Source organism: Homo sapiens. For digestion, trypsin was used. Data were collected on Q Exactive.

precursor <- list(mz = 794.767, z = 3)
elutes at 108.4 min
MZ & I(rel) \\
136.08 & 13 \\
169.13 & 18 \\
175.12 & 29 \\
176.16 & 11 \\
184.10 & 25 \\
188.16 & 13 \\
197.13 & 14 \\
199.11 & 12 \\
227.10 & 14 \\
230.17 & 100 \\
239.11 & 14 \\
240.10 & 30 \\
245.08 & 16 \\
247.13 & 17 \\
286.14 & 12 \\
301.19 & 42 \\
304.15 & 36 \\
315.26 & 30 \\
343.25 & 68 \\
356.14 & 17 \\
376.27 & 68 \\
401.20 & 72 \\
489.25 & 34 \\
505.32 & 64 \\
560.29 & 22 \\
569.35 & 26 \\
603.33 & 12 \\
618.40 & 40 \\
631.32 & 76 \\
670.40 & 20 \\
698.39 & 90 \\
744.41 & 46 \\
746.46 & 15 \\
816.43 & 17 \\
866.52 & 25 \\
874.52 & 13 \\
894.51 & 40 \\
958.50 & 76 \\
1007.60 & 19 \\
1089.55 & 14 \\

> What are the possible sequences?
(+229.16)-LPEEPVLEDEQQQLEK(+229.16), 0.99

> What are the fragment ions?
ion	m/z
tag ion	230.17
b4	698.39
y1	376.27
b1	343.25
y2	505.32
y3	618.40
b6	894.51
a1	315.26
b3	569.35
a6	866.52
a4	670.40
b7	1007.60
int PEE	356.14
y4	746.46
y5	874.52

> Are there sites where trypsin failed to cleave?
No site was missed.

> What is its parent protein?
Intersectin-1 (ITSN1, Q15811), residues 329 to 344.